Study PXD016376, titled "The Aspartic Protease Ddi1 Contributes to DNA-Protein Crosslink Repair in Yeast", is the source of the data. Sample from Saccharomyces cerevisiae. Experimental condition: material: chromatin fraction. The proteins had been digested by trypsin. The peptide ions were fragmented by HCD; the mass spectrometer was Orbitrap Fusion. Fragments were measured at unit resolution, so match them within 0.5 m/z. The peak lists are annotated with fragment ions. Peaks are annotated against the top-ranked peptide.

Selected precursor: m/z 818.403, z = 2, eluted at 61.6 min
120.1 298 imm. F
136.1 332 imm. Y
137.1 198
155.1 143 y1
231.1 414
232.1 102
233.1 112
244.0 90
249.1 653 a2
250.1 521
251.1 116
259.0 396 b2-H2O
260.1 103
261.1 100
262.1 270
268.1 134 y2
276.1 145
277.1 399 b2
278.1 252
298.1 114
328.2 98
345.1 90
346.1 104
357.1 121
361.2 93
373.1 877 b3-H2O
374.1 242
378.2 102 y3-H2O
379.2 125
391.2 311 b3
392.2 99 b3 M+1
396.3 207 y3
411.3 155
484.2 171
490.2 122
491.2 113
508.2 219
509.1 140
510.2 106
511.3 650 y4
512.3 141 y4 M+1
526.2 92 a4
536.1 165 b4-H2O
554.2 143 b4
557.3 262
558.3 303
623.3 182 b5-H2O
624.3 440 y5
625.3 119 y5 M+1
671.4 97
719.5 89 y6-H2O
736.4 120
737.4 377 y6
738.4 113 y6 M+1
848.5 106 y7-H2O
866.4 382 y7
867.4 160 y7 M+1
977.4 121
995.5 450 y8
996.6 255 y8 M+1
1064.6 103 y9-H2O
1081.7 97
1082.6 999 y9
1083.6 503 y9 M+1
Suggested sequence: EFNYSEELIDQLK(+8) 99%
Chemical formula: C67[13C]6H110N14[15N]2O26; Calculated mass: 1634.7919 Da; Protein match: V-type proton ATPase subunit C (VMA5, P31412); Residues: 259-271; Species: Saccharomyces cerevisiae; Residues whose order the peaks leave open: E1-F2